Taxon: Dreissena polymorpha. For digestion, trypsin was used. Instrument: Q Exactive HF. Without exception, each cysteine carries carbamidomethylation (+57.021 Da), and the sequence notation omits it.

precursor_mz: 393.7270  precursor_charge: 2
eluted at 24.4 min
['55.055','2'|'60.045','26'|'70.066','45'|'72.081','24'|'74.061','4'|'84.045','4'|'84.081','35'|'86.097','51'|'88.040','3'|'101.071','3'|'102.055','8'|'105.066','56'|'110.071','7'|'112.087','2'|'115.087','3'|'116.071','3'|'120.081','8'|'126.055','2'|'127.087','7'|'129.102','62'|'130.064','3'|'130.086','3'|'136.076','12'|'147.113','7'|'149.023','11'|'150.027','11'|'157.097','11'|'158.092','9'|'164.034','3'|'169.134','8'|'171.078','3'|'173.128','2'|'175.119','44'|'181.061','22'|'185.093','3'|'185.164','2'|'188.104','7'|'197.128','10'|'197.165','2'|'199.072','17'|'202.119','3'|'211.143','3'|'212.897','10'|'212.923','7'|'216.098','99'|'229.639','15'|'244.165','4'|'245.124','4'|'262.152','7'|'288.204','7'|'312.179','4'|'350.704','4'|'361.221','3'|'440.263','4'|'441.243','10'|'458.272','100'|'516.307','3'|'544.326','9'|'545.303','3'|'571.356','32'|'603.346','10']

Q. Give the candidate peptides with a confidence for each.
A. SQLPVSR 99%

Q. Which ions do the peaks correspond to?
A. a1 60.045, Imm-P 70.066, Imm-V 72.081, Imm-Q-NH3 84.045, Imm-L/I 86.097, Imm-Q 101.071, Imm-R-NH3 112.087, y1-NH3 158.092, PV-CO internal 169.134, y1 175.119, a2 188.104, PV internal 197.128, b2-NH3 199.072, LP internal 211.143, b2 216.098, y4++ 229.639, y2-NH3 245.124, y2 262.152, y3 361.221, y4-H2O 440.263, y4-NH3 441.243, y4 458.272, y5 571.356

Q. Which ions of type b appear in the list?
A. b2.

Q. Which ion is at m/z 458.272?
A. That peak, m/z 458.272, is y4: the last 4 residues (PVSR), charge 1+.

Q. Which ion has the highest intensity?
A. Assignment for m/z 458.272: y4, i.e. the last 4 residues (PVSR), charge 1+.

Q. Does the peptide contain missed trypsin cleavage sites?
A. Missed cleavages: none.